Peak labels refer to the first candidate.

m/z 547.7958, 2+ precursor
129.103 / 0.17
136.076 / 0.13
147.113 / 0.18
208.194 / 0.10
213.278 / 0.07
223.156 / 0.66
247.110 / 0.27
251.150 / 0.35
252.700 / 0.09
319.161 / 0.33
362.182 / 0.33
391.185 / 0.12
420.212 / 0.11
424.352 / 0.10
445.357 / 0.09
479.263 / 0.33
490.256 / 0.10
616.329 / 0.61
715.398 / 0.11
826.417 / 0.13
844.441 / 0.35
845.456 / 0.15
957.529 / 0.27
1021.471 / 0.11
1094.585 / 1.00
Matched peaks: y1 (147.113), y3 (319.161), y4 (420.212), y6 (616.329), y7 (715.398), y8 (844.441), y9 (957.529), b2 (251.150), b4 (479.263), y1-H2O (129.103), b3-H2O (362.182), a2 (223.156), prec (1094.585)
Matches:
1. HIEVPVTN(+0.98)GK (moderate)
Neutral mass: 1093.577 Da

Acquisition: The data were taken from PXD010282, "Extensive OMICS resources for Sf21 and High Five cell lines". Species in the dataset: Spodoptera frugiperda and Trichoplusia ni. The sample: strain: High Five; material: cells; extract: tryptic peptides, high pH reversed-phase prefractionated; method: MaxQuant Andromeda peak list, HCD FTMS. Proteins were cut into peptides with trypsin. Fragments with a clear isotope pattern were recalculated as singly charged ions.